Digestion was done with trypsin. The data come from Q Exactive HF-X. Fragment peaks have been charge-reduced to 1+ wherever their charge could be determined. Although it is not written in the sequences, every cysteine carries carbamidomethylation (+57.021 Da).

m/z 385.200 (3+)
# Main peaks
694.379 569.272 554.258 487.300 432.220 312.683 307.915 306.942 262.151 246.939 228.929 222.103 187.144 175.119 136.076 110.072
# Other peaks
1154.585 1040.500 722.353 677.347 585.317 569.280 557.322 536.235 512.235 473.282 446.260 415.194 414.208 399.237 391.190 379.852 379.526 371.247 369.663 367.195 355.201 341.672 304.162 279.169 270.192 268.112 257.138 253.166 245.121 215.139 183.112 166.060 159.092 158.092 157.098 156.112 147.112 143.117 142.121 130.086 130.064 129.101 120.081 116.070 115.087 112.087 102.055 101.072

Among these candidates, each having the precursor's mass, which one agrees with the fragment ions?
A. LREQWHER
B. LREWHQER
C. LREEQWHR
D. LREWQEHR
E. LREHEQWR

Option: B; peptide: LREWHQER. Ion matches (b and y): 5 for A, 8 for B, 4 for C, 6 for D and 4 for E.

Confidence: near certain
Marked peaks: 101.072 (imm. Q), 102.055 (imm. E), 110.072 (imm. H), 112.087 (imm. R-NH3), 158.092 (y1-NH3), 159.092 (imm. W), 175.119 (y1), 253.166 (b2-NH3), 270.192 (b2), 304.162 (y2), 371.247 (a3), 379.526 (parent-NH3³⁺), 399.237 (b3), 414.208 (y3-H2O), 415.194 (y3-NH3), 432.220 (y3), 512.235 (y7-NH3²⁺), 557.322 (a4), 569.280 (y4), 585.317 (b4), 1040.500 (y7)